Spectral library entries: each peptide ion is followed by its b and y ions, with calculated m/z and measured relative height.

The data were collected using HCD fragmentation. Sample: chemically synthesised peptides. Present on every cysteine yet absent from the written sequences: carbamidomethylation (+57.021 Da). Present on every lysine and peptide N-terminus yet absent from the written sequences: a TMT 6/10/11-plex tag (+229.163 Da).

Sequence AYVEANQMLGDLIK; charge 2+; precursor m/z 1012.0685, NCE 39
301.207;73 "b1"
376.276;100 "y1"
464.271;92 "b2"
489.360;33 "y2"
563.339;48 "b3"
602.444;61 "y3"
692.382;66 "b4"
717.471;10 "y4"
763.419;30 "b5"
774.492;29 "y5"
780.437;3 "y12++"
877.462;25 "b6"
887.576;18 "y6"
1005.520;26 "b7"
1018.617;10 "y7"
1136.561;11 "b8"
1146.675;3 "y8"
1249.645;5 "b9"
1260.718;4 "y9"
1306.666;2 "b10"
1331.755;4 "y10"
1421.693;8 "b11"
1460.798;3 "y11"
1534.777;1 "b12"
1559.866;1 "y12"

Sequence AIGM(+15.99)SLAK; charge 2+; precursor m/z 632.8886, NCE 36
301.207;100 "b1"
376.276;46 "y1"
414.291;60 "b2"
447.313;40 "y2"
471.313;25 "b3"
560.397;37 "y3"
618.348;6 "b4"
647.429;38 "y4"
705.380;5 "b5"
794.464;2 "y5"
818.464;5 "b6"
851.486;11 "y6"
889.501;5 "b7"
964.570;7 "y7"

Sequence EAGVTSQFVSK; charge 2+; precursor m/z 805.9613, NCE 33
359.213;81 "b1"
376.276;49 "y1"
430.250;57 "b2"
463.308;100 "y2"
487.271;49 "b3"
562.376;46 "y3"
586.340;78 "b4"
687.387;43 "b5"
709.445;46 "y4"
774.419;27 "b6"
837.503;22 "y5"
902.478;38 "b7"
924.535;49 "y6"
1025.583;73 "y7"
1049.547;38 "b8"
1124.651;11 "y8"
1148.615;38 "b9"
1181.673;30 "y9"
1235.647;14 "b10"
1252.710;38 "y10"

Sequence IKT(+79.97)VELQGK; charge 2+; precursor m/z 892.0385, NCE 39
343.254;63 "b1"
376.276;86 "y1"
433.297;100 "y2"
561.356;39 "y3"
674.440;63 "y4"
700.512;62 "b2"
803.482;33 "y5"
902.551;50 "y6"

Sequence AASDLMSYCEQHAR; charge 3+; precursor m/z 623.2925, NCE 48
175.119;18 "y1"
192.111;1 "y3++"
246.156;8 "y2"
301.207;12 "b1"
372.244;9 "b2"
383.215;6 "y3"
459.276;9 "b3"
511.274;7 "y4"
574.303;100 "b4"
640.316;4 "y5"
687.387;16 "b5"
800.347;6 "y6"
818.428;3 "b6"
963.410;1 "y7"
1050.442;2 "y8"

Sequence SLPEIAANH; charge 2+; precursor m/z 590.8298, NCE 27
156.077;100 "y1"
270.120;49 "y2"
317.202;5 "b1"
341.157;20 "y3"
412.194;15 "y4"
430.286;21 "b2"
525.278;8 "y5"
656.382;28 "b4"
751.373;5 "y7"
769.466;20 "b5"
840.503;24 "b6"
864.457;1 "y8"
911.540;30 "b7"
1025.583;41 "b8"

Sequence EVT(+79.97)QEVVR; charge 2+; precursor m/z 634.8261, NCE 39
175.119;100 "y1"
274.187;11 "y2"
359.213;42 "b1"
373.256;32 "y3"
458.281;18 "b2"
502.298;7 "y4"
630.357;25 "y5"
896.396;5 "b5"

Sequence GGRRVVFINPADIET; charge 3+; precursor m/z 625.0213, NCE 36
120.066;10 "y1"
249.108;2 "y2"
501.314;2 "b7++"
557.856;3 "b8++"
614.877;30 "b9++"
663.404;2 "b10++"
698.922;6 "b11++"
756.436;100 "b12++"
812.978;4 "b13++"
877.499;3 "b14++"

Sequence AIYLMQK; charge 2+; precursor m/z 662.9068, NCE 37
301.207;100 "b1"
376.276;54 "y1"
414.291;72 "b2"
504.334;35 "y2"
577.355;58 "b3"
635.375;83 "y3"
690.439;48 "b4"
748.459;26 "y4"
821.479;18 "b5"
911.522;33 "y5"
949.538;11 "b6"
1024.606;15 "y6"